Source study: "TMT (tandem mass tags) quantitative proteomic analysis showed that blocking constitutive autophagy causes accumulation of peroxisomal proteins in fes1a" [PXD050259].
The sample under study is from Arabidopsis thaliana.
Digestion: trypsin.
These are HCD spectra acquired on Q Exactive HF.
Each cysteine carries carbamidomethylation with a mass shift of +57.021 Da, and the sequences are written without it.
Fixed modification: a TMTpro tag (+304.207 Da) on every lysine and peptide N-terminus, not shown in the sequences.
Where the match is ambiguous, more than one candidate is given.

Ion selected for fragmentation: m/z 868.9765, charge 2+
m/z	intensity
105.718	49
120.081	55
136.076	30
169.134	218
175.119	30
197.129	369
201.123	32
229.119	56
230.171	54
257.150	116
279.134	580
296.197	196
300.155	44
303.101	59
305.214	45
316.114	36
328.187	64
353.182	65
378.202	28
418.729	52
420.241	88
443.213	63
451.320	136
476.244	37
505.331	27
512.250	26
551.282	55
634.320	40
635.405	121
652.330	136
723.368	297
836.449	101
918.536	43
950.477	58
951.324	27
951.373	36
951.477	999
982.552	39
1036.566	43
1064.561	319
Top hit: DMTALDIPVVVPY (confidence 0.99)
Modified residues: only the fixed ones
Calculated monoisotopic mass: 1735.9391 Da
Share of listed intensity explained: 75%
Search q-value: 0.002
From protein: Probable desiccation-related protein LEA14 (LEA14, O03983)
Species: Arabidopsis thaliana
Peptide ends: one end was not made by the enzyme
Peak labels:
m/z 279.134: y2
m/z 378.202: y3
m/z 420.241: b1
m/z 551.282: b2
m/z 652.330: b3
m/z 723.368: b4
m/z 836.449: b5
m/z 951.477: b6
m/z 1064.561: b7
m/z 634.320: b3-H2O
m/z 1036.566: a7
m/z 169.134: int. PV-CO
m/z 197.129: int. PV
m/z 201.123: int. LD-CO
m/z 229.119: int. LD
m/z 296.197: int. PVV
m/z 300.155: int. ALD
m/z 136.076: immonium Y
m/z 305.214: tag ion